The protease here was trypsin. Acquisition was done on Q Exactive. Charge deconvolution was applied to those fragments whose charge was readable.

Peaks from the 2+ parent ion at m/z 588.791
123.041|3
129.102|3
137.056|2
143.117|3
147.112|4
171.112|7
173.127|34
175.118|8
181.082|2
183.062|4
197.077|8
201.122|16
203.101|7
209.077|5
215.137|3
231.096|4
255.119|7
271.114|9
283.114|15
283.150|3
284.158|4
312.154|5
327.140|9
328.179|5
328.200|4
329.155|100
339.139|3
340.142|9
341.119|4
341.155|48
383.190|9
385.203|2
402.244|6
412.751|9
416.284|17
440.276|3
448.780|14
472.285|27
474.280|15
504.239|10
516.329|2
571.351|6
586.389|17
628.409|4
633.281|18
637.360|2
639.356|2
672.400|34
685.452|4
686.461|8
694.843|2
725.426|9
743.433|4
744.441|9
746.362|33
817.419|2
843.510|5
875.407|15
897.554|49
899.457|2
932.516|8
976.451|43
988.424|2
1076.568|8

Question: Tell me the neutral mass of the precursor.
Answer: Applying (m/z − 1.00728) × 2 yields 1175.567 Da.

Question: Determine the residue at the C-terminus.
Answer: The residue is arginine (R).

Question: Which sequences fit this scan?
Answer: SLTELEAEER
ID confidence: secure, 99%
Also possible: nothing close

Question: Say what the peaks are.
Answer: 173.127 a_2 | 175.118 y_1 | 201.122 b_2 | 284.158 b_3-H2O | 504.239 y_4 | 633.281 y_5 | 746.362 y_6 | 875.407 y_7 | 976.451 y_8

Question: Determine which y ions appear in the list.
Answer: y1, y4, y5, y6, y7 and y8.

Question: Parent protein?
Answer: Protein translocase subunit SECA1, chloroplastic (SECA1, Q9SYI0), residues 646 to 655; it is shared, with other genes numbering 5.

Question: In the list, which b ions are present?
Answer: b2.

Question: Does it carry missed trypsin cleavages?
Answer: No.